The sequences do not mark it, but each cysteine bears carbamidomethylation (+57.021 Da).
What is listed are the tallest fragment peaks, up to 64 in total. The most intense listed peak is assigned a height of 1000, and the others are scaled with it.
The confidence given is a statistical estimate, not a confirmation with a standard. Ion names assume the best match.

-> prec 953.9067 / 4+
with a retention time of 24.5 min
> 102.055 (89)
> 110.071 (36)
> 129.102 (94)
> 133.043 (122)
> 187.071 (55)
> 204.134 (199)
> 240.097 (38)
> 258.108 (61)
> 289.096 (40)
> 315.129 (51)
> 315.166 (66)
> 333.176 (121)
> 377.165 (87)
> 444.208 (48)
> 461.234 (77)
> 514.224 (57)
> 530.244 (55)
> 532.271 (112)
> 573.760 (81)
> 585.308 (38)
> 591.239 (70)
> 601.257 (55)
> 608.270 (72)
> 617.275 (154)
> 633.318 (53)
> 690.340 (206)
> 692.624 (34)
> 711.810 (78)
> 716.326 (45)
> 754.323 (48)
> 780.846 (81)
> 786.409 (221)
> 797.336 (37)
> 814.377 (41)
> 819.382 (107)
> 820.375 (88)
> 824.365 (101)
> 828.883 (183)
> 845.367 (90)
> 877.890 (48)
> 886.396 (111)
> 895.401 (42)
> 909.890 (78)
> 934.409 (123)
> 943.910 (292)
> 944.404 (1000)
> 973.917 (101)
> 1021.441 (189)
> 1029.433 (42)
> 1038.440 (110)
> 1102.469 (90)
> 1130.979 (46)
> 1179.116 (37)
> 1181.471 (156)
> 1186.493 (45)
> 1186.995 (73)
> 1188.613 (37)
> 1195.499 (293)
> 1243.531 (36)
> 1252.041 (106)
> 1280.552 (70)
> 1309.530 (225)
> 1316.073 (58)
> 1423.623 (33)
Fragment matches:
102.055: immonium E
129.102: y1-H2O
133.043: immonium C(cam)
187.071: EG internal
204.134: y2
240.097: EQ-H2O internal
258.108: EQ internal
289.096: GAC internal
315.129: EQG internal
315.166: y3-H2O
333.176: y3
461.234: y4
530.244: b11(2+)
532.271: y5
573.760: b12(2+)
585.308: b5
591.239: y11(2+)
608.270: b13-H2O(2+)
617.275: b13(2+)
633.318: y6
690.340: y7
692.624: b20(3+)
711.810: y14(2+)
716.326: b15(2+)
754.323: b22(3+)
780.846: b16(2+)
797.336: b23(3+)
814.377: b8
819.382: y8
845.367: b17(2+)
909.890: b18(2+)
934.409: y9
973.917: b19(2+)
1021.441: y10
1029.433: b20-H2O(2+)
1038.440: b20(2+)
1102.469: b21(2+)
1130.979: b22(2+)
1181.471: y11
1186.493: b23-H2O(2+)
1186.995: b23-NH3(2+)
1195.499: b23(2+)
1243.531: b24-NH3(2+)
1252.041: b24(2+)
1280.552: b25(2+)
1309.530: y13
1316.073: b26(2+)
Interpretation: NRKEGGGDSSASSPTEEEQEQGEIGACSDEGTAQEGK via the M+1 peak
How sure: 90%
Modifications: only the fixed ones
Elemental formula: C147H235N47O70S
Calculated mass: 3810.5995 Da
Backbone bonds with an ion: 26 of 36
From protein: MARCKS-related protein (MARCKSL1, P49006)
Location: 108-144
Protein's organism: Homo sapiens
Observed mass: 3811.598 Da (M+1 peak)
Residues whose order the peaks leave open: N1-G5, G6-D8, S9-A11, P14-T15, G36-K37

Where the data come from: Sample source (organism): Homo sapiens. Sample conditions: method: strong cation exchange fractionation; extract: strong cation exchange peptide fraction; fraction: SCX fraction 5. The proteins underwent trypsin digestion. Frag. method: HCD.